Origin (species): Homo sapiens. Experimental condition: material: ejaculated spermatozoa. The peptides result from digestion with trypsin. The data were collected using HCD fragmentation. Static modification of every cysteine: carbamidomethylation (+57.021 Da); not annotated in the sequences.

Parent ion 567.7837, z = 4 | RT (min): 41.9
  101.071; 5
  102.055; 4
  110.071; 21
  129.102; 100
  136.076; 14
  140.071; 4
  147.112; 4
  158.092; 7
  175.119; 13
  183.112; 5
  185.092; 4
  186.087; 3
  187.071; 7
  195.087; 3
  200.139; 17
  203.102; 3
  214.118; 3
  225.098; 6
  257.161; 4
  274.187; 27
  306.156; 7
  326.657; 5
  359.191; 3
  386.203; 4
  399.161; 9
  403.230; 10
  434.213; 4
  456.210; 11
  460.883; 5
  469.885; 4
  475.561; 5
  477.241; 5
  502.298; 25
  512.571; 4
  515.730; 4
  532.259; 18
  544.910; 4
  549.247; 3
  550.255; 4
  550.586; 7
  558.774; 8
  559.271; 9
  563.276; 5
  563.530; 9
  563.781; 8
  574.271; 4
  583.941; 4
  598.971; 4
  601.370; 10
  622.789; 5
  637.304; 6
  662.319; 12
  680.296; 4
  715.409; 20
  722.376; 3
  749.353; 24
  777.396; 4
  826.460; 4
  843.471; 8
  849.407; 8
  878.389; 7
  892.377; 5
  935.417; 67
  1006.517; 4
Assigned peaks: [(101.071, "immonium Q"), (102.055, "a1"), (110.071, "immonium H"), (136.076, "immonium Y"), (158.092, "y1-NH3"), (175.119, "y1"), (203.102, "a2"), (257.161, "y2-NH3"), (274.187, "y2"), (359.191, "b3"), (386.203, "y3-NH3"), (403.230, "y3"), (456.210, "b4-H2O"), (502.298, "y4"), (563.530, "precursor-NH3^4+"), (563.781, "y9-NH3^2+"), (598.971, "y15^3+"), (601.370, "y5"), (622.789, "b11-H2O^2+"), (680.296, "b6-H2O"), (715.409, "y6"), (777.396, "y13-NH3^2+"), (843.471, "y7")]
Rank 1: ETKN[Deamidated]SHQNKGHYQNVVEVR (60%); ETKNSHQN[Deamidated]KGHYQNVVEVR (30%); ETKNSHQ[Deamidated]NKGHYQNVVEVR (5%)
Too few site-determining ions to place the modification firmly.
Organism: Homo sapiens
Observed mass: 2267.106 Da